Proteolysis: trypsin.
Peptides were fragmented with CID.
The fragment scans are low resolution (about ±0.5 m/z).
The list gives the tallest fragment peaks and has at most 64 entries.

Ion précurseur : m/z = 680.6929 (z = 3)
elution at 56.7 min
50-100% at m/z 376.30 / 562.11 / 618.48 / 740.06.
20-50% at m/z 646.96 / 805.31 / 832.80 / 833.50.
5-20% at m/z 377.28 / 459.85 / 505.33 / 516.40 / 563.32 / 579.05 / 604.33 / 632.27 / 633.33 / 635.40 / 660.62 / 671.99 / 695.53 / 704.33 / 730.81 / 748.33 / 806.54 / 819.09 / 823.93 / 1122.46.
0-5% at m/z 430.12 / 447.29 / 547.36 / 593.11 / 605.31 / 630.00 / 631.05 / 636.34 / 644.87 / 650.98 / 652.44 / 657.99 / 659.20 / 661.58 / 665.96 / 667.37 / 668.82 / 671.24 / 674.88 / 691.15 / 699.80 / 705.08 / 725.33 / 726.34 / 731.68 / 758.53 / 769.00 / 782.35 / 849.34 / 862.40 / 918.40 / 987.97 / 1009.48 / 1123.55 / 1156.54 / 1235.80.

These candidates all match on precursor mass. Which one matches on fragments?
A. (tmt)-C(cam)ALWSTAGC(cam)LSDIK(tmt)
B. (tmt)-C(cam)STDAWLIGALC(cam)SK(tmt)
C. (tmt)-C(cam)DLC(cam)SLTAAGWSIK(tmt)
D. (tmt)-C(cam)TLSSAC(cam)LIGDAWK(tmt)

D = (tmt)-C(cam)TLSSAC(cam)LIGDAWK(tmt).

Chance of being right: 99%
Annotated peaks: 740.06 b12 2+, 562.11 y2 or b8 2+, 618.48 b9 2+, 376.30 y1, 832.80 b13 2+, 805.31 y5, 646.96 b10 2+, 748.33 y4, 516.40 y7 2+, 695.53 b11-H2O 2+, 633.33 y3, 604.33 b3, 704.33 b11 2+, 377.28 y1 isotope, 1122.46 b8, 918.40 y6, 605.31 b3 isotope, 1123.55 b8 isotope, 691.15 b4, 1009.48 b7, 849.34 b6